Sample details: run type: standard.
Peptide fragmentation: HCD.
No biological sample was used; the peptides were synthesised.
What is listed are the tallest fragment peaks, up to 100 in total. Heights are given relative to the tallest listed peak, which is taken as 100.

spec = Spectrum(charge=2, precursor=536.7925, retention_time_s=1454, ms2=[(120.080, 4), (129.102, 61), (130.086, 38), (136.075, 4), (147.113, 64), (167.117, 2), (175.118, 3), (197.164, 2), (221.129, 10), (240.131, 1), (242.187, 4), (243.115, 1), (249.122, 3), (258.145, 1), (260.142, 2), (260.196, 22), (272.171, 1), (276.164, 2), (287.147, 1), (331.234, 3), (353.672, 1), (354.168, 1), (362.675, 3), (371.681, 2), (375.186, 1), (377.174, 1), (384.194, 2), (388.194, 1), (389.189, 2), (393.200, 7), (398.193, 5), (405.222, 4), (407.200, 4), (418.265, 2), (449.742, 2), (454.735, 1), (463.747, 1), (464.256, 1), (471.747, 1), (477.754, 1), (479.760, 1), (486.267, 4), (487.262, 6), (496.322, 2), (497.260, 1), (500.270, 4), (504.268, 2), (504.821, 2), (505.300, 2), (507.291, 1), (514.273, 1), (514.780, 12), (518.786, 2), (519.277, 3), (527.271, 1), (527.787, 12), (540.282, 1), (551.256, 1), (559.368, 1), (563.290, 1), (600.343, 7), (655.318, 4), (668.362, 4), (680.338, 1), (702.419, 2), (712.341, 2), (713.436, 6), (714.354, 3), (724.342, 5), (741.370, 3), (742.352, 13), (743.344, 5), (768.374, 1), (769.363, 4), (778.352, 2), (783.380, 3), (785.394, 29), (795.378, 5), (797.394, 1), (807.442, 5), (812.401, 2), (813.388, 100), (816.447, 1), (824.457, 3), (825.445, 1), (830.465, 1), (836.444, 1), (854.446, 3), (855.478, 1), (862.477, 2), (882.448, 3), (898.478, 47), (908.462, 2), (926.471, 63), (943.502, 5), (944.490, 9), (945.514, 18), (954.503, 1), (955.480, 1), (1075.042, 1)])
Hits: {"TFRYSSALK": 0.99}
Chemical formula: C49H77N13O14
Calculated monoisotopic mass: 1071.5713 Da
Matched intensity: 76%
Bonds covered: 8 of 8
Neutral mass: 1071.570 Da
Labelled peaks:
- 147.11: y1
- 260.20: y2
- 331.23: y3
- 418.27: y4
- 505.30: y5
- 668.36: y6
- 824.46: y7
- 486.27: y8(2+)
- 249.12: b2
- 405.22: b3
- 655.32: b5
- 742.35: b6
- 371.68: b6(2+)
- 813.39: b7
- 407.20: b7(2+)
- 926.47: b8
- 129.10: y1-H2O
- 130.09: y1-NH3
- 242.19: y2-H2O
- 807.44: y7-NH3
- 954.50: y8-NH3
- 477.75: y8-NH3(2+)
- 388.19: b3-NH3
- 551.26: b4-NH3
- 724.34: b6-H2O
- 362.68: b6-H2O(2+)
- 795.38: b7-H2O
- 398.19: b7-H2O(2+)
- 908.46: b8-H2O
- 454.74: b8-H2O(2+)
- 221.13: a2
- 714.35: a6
- 785.39: a7
- 898.48: a8
- 527.79: precursor-H2O(2+)
- 120.08: F immonium
- 136.08: Y immonium